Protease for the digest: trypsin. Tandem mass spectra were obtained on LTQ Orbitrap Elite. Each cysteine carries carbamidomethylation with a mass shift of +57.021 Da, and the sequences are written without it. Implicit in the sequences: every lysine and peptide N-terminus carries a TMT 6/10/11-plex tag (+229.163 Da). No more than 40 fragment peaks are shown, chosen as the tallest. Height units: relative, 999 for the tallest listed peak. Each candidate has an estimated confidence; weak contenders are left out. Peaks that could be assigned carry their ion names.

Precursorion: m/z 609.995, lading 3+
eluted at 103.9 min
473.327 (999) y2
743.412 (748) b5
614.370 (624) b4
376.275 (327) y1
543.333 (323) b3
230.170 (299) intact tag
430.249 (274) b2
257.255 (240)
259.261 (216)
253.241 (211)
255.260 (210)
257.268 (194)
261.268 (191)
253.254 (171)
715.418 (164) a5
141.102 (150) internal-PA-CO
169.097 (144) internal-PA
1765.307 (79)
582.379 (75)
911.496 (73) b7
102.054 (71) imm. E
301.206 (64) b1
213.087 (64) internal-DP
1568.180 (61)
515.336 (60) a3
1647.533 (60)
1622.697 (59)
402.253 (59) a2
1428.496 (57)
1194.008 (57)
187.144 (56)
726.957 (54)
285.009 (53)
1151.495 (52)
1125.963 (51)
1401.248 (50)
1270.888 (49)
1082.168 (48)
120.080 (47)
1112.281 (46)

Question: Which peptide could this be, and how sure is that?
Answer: AELAEPAVDDDPK - high, 99%

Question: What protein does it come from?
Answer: Solute carrier family 3 (Neutral and basic amino acid transporter), member 1 (MGAL_10B091771, A0A8B6HKA7), residues 15 to 27.